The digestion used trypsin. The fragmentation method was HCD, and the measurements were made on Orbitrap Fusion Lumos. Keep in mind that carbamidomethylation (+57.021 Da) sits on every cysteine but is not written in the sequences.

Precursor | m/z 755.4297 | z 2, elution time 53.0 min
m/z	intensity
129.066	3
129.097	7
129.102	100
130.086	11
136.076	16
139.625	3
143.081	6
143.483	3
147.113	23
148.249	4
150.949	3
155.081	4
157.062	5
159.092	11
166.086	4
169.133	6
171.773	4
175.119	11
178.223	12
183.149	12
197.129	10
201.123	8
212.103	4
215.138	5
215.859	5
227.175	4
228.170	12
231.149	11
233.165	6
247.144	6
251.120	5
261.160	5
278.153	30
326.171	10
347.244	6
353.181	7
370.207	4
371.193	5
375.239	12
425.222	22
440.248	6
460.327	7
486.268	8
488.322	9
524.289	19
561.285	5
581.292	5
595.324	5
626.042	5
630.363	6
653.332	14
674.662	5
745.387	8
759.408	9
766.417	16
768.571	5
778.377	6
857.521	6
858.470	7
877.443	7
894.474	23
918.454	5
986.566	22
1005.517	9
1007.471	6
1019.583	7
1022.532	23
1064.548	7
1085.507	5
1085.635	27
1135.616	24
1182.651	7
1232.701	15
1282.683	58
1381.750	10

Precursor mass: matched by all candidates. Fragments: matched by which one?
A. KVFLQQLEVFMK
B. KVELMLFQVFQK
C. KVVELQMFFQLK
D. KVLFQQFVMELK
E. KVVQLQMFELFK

A fits best.

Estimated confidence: 99%
Peak assignments:
- 129.102: y1-H2O
- 130.086: y1-NH3
- 147.113: y1
- 228.170: b2
- 233.165: int(FL-CO)
- 247.144: int(VF)
- 261.160: int(FL)
- 278.153: y2
- 347.244: a3
- 353.181: int(QLE-H2O)
- 370.207: int(LQQ)
- 371.193: int(QLE)
- 375.239: b3
- 425.222: y3
- 460.327: a4
- 488.322: b4
- 524.289: y4
- 653.332: y5
- 766.417: y6
- 857.521: b7
- 877.443: y7-NH3
- 894.474: y7
- 986.566: b8
- 1022.532: y8
- 1085.635: b9
- 1135.616: y9
- 1232.701: b10
- 1282.683: y10
- 1381.750: y11